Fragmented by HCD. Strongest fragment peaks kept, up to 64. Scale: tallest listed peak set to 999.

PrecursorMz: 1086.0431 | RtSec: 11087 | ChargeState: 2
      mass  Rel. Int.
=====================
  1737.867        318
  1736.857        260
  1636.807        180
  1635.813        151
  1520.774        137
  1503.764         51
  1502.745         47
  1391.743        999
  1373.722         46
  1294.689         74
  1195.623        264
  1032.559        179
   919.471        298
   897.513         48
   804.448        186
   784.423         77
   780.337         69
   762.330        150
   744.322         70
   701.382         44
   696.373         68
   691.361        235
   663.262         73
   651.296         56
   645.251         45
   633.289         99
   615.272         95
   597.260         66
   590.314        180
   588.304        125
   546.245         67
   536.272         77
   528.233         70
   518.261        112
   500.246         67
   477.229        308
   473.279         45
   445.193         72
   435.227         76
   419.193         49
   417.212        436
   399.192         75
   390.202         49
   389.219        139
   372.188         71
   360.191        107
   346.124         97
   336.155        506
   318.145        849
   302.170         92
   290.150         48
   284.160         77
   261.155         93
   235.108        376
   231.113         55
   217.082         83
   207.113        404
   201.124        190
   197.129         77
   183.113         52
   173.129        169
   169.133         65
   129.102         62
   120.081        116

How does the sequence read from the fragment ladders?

The precursor at m/z 1086.0431, charge 2+, has a neutral mass of 2170.072 Da.

Series: y; read from: C-terminus; start: water plus a proton (19.018):
y2 261.155: +242.137 = a gap that may be E + L/I, or K + N (this step gives no order)
y3 390.202: +129.047 = E
y4 477.229: +87.027 = S
y5 590.314: +113.085 = L/I
y6 691.361: +101.047 = T
y7 804.448: +113.087 = L/I
y8 919.471: +115.023 = D
y9 1032.559: +113.088 = L/I
y10 1195.623: +163.064 = Y
y11 1294.689: +99.066 = V
y12 1391.743: +97.054 = P
y13 1520.774: +129.031 = E
y14 1635.813: +115.039 = D
y15 1736.857: +101.044 = T
Remainder from the last y ion to MH+: 434.22 = a gap, not read here

b series, N-terminal residue first, counted from a proton (1.007):
b2 235.108: +234.101 = a gap that may be A + Y, or F + S, or H + P (this step gives no order)
b3 336.155: +101.047 = T
b4 435.227: +99.072 = V
b5 536.272: +101.045 = T
b6 651.296: +115.024 = D
b7 780.337: +129.041 = E

Sequence with mass gaps: [234.101 Da]TVTDEPVYLDLTLSE[242.137 Da]. I and L are not distinguished.

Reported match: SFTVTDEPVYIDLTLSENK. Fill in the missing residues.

SF accounts for the 234.101 gap (calc. 234.100).
NK accounts for the 242.137 gap (calc. 242.138).
Calculated mass 2170.068 Da; observed 2170.072 Da.

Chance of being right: 99%
Peak assignments:
1391.743,y12
318.145,b3-H2O
336.155,b3
417.212,b4-H2O
207.113,a2
235.108,b2
1737.867,y15 isotope
477.229,y4
919.471,y8
1195.623,y10
1736.857,y15
691.361,y6
201.124,internal-TV
804.448,y7
1636.807,y14 isotope
590.314,y5
1032.559,y9
173.129,internal-TV-CO
1635.813,y14
762.330,b7-H2O
1520.774,y13
588.304,internal-PVYID
120.081,immonium F
518.261,b5-H2O
360.191,internal-PVY
633.289,b6-H2O
346.124,internal-TDE
261.155,y2
302.170,internal-TVT
217.082,internal-TD
197.129,internal-PV
284.160,internal-TVT-H2O
536.272,b5
435.227,b4
1294.689,y11
445.193,internal-VTDE
372.188,y3-H2O
780.337,b7
696.373,y12++
169.133,internal-PV-CO
129.102,y1-H2O
651.296,b6
183.113,internal-TV-H2O
1503.764,y13-NH3
390.202,y3
1373.722,y12-H2O
701.382,internal-PVYIDL